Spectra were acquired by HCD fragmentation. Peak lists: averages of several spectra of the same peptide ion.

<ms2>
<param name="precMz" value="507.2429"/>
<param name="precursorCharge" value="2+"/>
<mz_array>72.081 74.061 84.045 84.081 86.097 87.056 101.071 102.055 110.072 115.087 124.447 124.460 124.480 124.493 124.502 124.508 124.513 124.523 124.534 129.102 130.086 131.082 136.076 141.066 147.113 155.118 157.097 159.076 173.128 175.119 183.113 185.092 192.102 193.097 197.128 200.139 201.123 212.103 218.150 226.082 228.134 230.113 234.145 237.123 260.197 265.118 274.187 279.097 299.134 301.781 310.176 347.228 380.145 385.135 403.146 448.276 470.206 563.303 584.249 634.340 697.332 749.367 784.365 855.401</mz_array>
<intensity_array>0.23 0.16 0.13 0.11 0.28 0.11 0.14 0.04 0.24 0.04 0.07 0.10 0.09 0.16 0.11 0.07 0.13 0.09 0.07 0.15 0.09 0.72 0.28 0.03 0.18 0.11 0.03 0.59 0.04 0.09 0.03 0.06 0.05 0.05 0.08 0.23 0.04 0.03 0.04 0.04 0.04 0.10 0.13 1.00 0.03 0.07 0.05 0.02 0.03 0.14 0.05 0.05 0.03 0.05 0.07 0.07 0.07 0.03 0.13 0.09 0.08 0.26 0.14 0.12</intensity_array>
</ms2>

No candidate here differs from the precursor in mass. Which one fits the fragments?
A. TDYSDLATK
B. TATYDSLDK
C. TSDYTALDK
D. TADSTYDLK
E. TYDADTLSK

E, peptide TYDADTLSK.

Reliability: firm
Matched peaks:
- 74.061: a1
- 84.081: K-NH3 immonium
- 86.097: L/I immonium
- 129.102: y1-H2O
- 130.086: y1-NH3
- 136.076: Y immonium
- 147.113: y1
- 234.145: y2
- 237.123: a2
- 265.118: b2
- 347.228: y3
- 380.145: b3
- 403.146: int(DADT)
- 448.276: y4
- 563.303: y5
- 634.340: y6
- 749.367: y7